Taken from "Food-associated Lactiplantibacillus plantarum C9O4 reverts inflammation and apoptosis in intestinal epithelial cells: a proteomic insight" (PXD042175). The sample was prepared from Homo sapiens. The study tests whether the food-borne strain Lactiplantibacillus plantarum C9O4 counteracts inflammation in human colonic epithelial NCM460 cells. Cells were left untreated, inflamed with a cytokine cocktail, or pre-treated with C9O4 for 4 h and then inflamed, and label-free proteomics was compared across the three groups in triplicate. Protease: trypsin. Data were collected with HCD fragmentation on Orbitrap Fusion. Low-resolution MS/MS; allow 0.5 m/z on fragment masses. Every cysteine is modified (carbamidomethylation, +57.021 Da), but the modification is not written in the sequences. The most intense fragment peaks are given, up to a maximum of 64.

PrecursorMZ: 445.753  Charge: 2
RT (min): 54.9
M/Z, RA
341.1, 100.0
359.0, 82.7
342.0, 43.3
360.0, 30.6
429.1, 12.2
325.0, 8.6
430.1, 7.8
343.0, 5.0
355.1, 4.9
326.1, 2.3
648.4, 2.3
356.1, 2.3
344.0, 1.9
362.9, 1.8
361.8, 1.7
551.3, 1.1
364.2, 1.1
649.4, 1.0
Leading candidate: FLVTADPK - 65%
Neutral mass: 889.491 Da
Labelled peaks: 359.0 (y3), 341.1 (y3-18)